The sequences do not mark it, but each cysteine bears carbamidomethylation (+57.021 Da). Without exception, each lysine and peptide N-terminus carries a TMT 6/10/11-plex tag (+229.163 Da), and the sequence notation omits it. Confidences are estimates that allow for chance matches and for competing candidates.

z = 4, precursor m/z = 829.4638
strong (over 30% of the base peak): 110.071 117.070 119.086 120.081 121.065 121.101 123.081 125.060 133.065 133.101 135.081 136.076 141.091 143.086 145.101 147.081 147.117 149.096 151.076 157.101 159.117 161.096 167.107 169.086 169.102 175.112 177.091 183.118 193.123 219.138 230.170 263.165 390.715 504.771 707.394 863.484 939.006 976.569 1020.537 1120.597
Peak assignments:
939.006 y17²⁺
1020.537 y18²⁺
1120.597 y20²⁺
707.394 b4
863.484 b6
976.569 b7
110.071 H immonium
120.081 F immonium
136.076 Y immonium
230.170 whole tag
Peptide: QVSYVGLVTVYAYSHSVSLVRGEIGFVR, probability 60%; or something unlisted, probability 40%
Observed mass: 3313.826 Da

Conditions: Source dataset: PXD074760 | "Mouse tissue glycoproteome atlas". This sample is of Mus musculus origin. The sample: strain: C57BL/6N; material: small intestine; extract: glycopeptide enriched (ZIC-HILIC); sex: 5 male and 5 female mice plus pooled reference in one TMT set. The proteins underwent trypsin digestion. Fragmentation: HCD; instrument: Orbitrap Exploris 240.